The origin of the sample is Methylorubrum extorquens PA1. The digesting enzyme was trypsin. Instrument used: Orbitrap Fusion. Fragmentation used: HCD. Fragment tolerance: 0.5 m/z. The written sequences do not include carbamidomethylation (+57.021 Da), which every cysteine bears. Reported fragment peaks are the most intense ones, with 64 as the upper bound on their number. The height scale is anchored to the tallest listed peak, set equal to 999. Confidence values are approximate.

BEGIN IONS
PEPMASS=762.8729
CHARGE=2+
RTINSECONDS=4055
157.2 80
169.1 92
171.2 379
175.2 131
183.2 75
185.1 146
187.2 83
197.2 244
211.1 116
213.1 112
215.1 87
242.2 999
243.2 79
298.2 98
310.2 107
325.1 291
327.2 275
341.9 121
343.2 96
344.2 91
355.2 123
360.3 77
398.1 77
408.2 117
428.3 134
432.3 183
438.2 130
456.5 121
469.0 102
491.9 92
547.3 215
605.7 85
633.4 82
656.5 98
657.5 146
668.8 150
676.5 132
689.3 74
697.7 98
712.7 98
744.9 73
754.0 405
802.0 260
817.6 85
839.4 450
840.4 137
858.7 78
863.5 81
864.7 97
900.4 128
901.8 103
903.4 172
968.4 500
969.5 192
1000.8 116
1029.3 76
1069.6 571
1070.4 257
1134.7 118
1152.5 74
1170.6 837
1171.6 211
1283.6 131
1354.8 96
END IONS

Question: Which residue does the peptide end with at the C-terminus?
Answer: The residue is arginine (R).

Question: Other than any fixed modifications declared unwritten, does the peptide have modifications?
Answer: None to report.

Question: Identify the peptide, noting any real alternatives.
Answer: LGALTTEYEDWAR [confident]

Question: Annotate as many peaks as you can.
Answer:
b3	242.2
y9	1170.6
y8	1069.6
y7	968.4
y6	839.4
parent-H2O^2	754.0
b2	171.2
a4	327.2
y8 isotope	1070.4
y4	547.3
y9 isotope	1171.6
y7 isotope	969.5
y3	432.3
y6 isotope	840.4
a5	428.3
y1	175.2
y10	1283.6
b4	355.2
y11	1354.8
y1-H2O	157.2
y9-H2O	1152.5

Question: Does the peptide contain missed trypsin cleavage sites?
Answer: Missed cleavages: none.

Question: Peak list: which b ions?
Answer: b2, b3 and b4.